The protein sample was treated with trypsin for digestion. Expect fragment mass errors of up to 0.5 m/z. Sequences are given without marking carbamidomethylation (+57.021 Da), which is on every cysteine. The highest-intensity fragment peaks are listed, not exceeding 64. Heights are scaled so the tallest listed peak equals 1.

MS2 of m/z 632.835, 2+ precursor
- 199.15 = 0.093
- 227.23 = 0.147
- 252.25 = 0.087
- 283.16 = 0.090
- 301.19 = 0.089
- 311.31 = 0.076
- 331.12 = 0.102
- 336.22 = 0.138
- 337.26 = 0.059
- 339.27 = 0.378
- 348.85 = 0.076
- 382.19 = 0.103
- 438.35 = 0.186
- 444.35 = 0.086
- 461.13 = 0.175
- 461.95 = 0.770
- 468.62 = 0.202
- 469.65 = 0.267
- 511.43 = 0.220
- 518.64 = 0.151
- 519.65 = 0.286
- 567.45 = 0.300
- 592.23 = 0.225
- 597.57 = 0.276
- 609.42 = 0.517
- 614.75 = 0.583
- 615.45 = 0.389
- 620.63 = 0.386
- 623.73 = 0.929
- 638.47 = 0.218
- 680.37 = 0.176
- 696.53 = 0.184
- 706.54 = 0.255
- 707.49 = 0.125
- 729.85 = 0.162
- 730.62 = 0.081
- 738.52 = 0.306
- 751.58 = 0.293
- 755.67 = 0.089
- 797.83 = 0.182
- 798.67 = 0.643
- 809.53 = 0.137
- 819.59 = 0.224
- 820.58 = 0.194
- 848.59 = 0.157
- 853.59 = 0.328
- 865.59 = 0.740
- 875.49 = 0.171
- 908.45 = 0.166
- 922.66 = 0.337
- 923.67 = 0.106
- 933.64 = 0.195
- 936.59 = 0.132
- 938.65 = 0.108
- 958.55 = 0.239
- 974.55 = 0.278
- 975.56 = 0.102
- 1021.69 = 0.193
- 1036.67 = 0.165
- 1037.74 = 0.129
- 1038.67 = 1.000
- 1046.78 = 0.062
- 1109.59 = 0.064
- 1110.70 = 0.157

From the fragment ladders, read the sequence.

Neutral precursor mass: 1263.655 Da, from m/z 632.835 at charge 2+.

y series, read from the C-terminus, beginning at water plus a proton (19.018):
y ion 252.25: +233.23 = an open gap
y ion 339.27: +87.02 = S
y ion 438.35: +99.08 = V
y ion 567.45: +129.10 = E
y ion 638.47: +71.02 = A
y ion 751.58: +113.11 = L/I
y ion 865.59: +114.01 = N
y ion 1021.69: +156.10 = a mass that would fit R, or G + V
Mass difference, last y ion to MH+: 242.97 = a mass that would fit D + K/Q, or E + N, or G + W, or R + S

b series, N-terminal end first, starting from the mass of a proton (1.007):
b ion 301.19: +300.18 = a mass that would fit H + Y, or N + W
b ion 1110.70: +809.51 = an open gap
The whole peptide (MH+ - H2O) lies 135.95 above the last b ion, matching an open gap

Across the two ladders, b 301.19 to the complement of y 1021.69: 57.21 = G
Across the two ladders, b 301.19 to the complement of y 865.59: 98.89 = V
Across the two ladders, b 1110.70 to the complement of y 252.25: 97.28 = P

Sequence with mass gaps: (242.97 Da)GVNLAEVSP(135.95 Da). I and L are not distinguished.

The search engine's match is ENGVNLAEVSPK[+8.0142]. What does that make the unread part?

242.97 = EN (calculated 243.086)
135.95 = K[+8.0142] (calculated 136.109)
Whole peptide: calculated 1263.655 Da, measured 1263.655.

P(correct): 0.99
Ions assigned:
227.23 → b2-NH3
252.25 → y2
283.16 → b3-H2O
301.19 → b3
339.27 → y3
382.19 → b4-H2O
438.35 → y4
511.43 → y10++
567.45 → y5
609.42 → b6-H2O
623.73 → parent-H2O++
638.47 → y6
680.37 → b7-H2O
751.58 → y7
809.53 → b8-H2O
848.59 → y8-NH3
865.59 → y8
908.45 → b9-H2O
1021.69 → y10
1110.70 → b11